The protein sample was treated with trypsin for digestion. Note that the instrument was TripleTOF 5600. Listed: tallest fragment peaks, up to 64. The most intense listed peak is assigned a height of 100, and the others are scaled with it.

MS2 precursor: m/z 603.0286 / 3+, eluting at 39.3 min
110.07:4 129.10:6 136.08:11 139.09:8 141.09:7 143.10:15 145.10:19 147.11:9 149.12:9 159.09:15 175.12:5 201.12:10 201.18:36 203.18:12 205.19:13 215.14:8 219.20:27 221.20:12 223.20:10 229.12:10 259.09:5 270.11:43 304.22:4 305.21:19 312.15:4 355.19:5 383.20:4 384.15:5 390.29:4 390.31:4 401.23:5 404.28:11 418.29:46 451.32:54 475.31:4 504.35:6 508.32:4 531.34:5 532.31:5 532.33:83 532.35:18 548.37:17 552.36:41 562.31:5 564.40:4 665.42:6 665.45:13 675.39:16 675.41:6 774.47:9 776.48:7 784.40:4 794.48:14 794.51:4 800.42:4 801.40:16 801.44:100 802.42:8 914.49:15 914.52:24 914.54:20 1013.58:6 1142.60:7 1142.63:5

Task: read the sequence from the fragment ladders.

The precursor has m/z 603.0286 and charge 3+, which gives a neutral mass of 1806.064 Da.

In the y series, reading runs from the C-terminus and begins at water plus a proton (19.018):
y1 451.32: +432.30 = K(+304.21)
y2 552.36: +101.04 = T
y3 665.45: +113.09 = L/I
y4 794.48: +129.03 = E
MH+ - last y ion: 1012.59 = a gap, left open

b series (read from the N-terminus; start 1.007, a proton):
b1 418.29: +417.28 = L/I with the terminal +304.21
b2 532.33: +114.04 = N
b? 801.44: +269.11 = a gap, left open
b? 914.52: +113.08 = L/I
b? 1013.58: +99.06 = V
b? 1142.63: +129.05 = E
Beyond the last b ion, up to the whole peptide (MH+, less water): 646.43 = a gap, left open

Partial sequence: (+304.21)-LN[269.11]LVELTK(+304.21). Read L as L or I.

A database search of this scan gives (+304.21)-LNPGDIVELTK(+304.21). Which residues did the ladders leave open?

PGD accounts for the 269.11 gap (calc. 269.101).
Total: 1806.071 Da calculated, 1806.064 Da from the precursor.

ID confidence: near certain
Peak annotations:
  451.32 y1
  552.36 y2
  665.45 y3
  794.48 y4
  418.29 b1
  532.33 b2
  801.44 b5
  914.52 b6
  1013.58 b7
  1142.63 b8
  776.48 y4-H2O
  784.40 b5-NH3
  390.31 a1
  504.35 a2
  270.11 int(PGD)
  384.15 int(NPGD)
  305.21 whole tag